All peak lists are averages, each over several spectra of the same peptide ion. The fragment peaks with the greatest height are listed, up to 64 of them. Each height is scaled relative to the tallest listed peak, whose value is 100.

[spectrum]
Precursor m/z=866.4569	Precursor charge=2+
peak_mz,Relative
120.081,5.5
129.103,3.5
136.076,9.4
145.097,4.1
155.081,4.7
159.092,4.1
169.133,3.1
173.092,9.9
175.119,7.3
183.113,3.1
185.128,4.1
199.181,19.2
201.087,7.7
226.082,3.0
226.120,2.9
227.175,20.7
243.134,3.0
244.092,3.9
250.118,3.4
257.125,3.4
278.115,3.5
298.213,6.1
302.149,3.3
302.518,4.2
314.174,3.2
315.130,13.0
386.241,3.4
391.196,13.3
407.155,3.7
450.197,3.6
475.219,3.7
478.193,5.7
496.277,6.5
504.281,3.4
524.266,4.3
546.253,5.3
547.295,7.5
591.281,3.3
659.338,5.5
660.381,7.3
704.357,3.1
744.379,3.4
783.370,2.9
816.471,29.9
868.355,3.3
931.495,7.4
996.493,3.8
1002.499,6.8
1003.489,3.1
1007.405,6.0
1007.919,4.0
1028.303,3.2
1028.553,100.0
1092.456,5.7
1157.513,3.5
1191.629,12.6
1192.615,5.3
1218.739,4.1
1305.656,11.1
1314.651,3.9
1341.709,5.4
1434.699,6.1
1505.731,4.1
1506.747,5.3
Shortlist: {"LLAENYPDGVLRPGFA": "near certain, 99%"}
Modified residues: none | Matched intensity: 74% | Cleavages seen: 10 of 15 | Stretches of unproven order: G9-V10, P13-A16
Peak annotations:
| m/z | ion |
|---|---|
| 1028.553 | y10 |
| 816.471 | y8 |
| 227.175 | b2 |
| 199.181 | a2 |
| 391.196 | y4 |
| 315.130 | internal-AEN |
| 1191.629 | y11 |
| 1305.656 | y12 |
| 173.092 | internal-AE-CO |
| 136.076 | imm. Y |
| 201.087 | internal-AE |
| 547.295 | y5 |
| 931.495 | y9 |
| 660.381 | y6 |
| 1434.699 | y13 |
| 298.213 | b3 |
| 478.193 | internal-AENY |
| 120.081 | imm. F |
| 1341.709 | b12 |
| 1506.747 | y14 isotope |
| 1192.615 | y11 isotope |
| 155.081 | internal-PG |
| 524.266 | b5-NH3 |
| 1505.731 | y14 |
| 185.128 | internal-LA |
| 244.092 | internal-EN |
| 407.155 | internal-ENY |
| 278.115 | internal-NY |
| 250.118 | internal-NY-CO |
| 744.379 | y14-H2O(2+) |
| 302.149 | internal-PGF |
| 314.174 | internal-LAE |
| 704.357 | b6 |
| 226.082 | internal-EN-H2O |

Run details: Sample origin: Escherichia coli. Ion dissociation was performed by HCD.